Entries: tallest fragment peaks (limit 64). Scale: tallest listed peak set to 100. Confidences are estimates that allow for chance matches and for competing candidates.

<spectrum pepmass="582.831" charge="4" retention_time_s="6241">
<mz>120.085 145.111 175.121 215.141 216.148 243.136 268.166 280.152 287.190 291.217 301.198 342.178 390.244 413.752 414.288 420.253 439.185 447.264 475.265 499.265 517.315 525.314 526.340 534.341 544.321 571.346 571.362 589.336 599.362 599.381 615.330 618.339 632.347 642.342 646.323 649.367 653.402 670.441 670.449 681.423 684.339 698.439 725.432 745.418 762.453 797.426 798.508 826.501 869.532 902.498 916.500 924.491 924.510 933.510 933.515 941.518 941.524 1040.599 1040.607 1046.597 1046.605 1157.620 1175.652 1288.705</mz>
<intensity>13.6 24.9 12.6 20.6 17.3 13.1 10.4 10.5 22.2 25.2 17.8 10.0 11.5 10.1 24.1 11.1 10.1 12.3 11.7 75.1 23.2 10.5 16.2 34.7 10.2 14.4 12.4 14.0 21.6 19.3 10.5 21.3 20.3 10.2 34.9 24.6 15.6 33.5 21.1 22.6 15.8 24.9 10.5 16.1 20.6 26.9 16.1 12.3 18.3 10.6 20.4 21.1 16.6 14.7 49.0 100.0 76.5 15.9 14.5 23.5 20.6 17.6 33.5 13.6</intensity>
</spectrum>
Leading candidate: [+144.1021]-IRQGVQDVLELGNLDSK[+144.1021]R [very strong, 99%]
PTMs: an iTRAQ 4-plex tag on the N-terminus and an iTRAQ 4-plex tag on K17; Chemical formula: C94[13C]6H174N30[15N]2O31; Theoretical neutral mass: 2327.3165 Da; Intensity explained: 49%; From protein: GDP-mannose 4,6-dehydratase (gmd, A0A2W1KM14); Taxon: Acidithiobacillus ferrooxidans; Order taken from the database: I1-R2, Q3-G4, G12-N13
Annotation: 175.121 y_1, 413.752 b_6^2, 414.288 b_2, 475.265 int(DSK[+144.1021]), 517.315 y_3-NH3, 534.341 y_3, 599.381 b_4, 632.347 y_4-NH3, 649.367 y_4, 670.449 a_5, 681.423 b_5-NH3, 698.439 b_5, 745.418 y_5-NH3, 762.453 y_5, 798.508 a_6, 826.501 b_6, 916.500 y_7-NH3, 924.510 b_7-NH3, 933.515 y_7, 941.518 b_16^2, 941.524 b_7, 1040.599 b_8, 1046.605 y_8, 1157.620 y_9-H2O, 1175.652 y_9

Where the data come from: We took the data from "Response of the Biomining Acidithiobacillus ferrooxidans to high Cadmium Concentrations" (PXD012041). Sample source (organism): Acidithiobacillus ferrooxidans ATCC 53993. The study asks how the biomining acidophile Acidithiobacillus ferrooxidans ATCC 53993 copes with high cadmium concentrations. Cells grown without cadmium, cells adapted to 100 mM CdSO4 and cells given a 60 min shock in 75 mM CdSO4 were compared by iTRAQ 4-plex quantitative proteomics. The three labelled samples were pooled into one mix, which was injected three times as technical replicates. Digest: trypsin. Measured on TripleTOF 5600.